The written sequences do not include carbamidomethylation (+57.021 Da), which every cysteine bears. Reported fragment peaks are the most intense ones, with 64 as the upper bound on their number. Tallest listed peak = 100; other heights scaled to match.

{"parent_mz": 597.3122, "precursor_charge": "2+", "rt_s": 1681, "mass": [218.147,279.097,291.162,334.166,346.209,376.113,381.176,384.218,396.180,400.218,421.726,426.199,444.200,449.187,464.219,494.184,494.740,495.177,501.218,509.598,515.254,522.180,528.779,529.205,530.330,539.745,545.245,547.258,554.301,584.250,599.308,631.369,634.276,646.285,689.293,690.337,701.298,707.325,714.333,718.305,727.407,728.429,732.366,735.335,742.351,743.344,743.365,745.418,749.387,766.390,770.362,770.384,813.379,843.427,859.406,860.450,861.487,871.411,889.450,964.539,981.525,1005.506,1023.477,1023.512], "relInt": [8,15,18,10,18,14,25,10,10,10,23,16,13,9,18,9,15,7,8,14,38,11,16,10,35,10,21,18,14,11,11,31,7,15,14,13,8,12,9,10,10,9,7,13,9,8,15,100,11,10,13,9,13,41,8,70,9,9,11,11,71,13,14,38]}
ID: GLYDNTLAQAK
Confidence: confident
Runners-up: n/a
Modified residues: none; Precursor mass error: +0.9 ppm; Intensity explained: 39%; Protein: Glucan 1,4-beta-glucosidase (CCNA_00839, A0A0H3C7X7); Location: 363-373; Species: Caulobacter vibrioides; Order not shown by the fragments: G1-L2, L7-A8, A10-K11
Peak assignments: y2 = 218.147, y3 = 346.209, y4-NH3 = 400.218, y8-H2O++ = 421.726, y5 = 530.330, b5-H2O = 545.245, y6 = 631.369, b6-H2O = 646.285, y7-H2O = 727.407, y7 = 745.418, y8-NH3 = 843.427, y8 = 860.450, y9-H2O = 1005.506, y9 = 1023.512

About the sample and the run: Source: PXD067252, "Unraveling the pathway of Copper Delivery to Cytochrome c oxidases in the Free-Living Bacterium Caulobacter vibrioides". Species of origin: Caulobacter vibrioides NA1000. Conditions of this sample: strain: NA1000; material: whole cells. The peptides come from proteins digested with trypsin. The mass spectrometer used for acquisition was timsTOF Pro.